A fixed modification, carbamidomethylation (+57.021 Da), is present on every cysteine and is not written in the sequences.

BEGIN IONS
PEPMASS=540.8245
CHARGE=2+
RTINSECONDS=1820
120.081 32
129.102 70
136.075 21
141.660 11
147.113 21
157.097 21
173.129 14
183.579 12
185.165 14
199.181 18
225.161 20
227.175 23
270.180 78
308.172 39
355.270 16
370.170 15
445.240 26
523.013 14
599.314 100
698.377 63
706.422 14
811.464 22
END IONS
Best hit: GVLLVGPPGSGK [99%]
Mods: none
Molecular formula: C49H85N13O14
Error: +0.5 ppm
Cleavages seen: 6 of 11
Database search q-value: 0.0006
Annotated peaks: 129.102: a2, 147.113: y1, 157.097: b2, 199.181: int(LL-CO), 227.175: int(LL), 270.180: b3, 445.240: y5, 599.314: y7, 698.377: y8, 811.464: y9

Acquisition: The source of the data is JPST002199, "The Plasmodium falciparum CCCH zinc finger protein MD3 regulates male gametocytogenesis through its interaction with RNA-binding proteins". BioID proximity labelling in gametocytes, streptavidin enrichment of biotinylated proteins, then LC-MS/MS proteomics. Conditions of this sample: organism: Plasmodium falciparum. The protein sample was treated with trypsin for digestion. The method of fragmentation was HCD.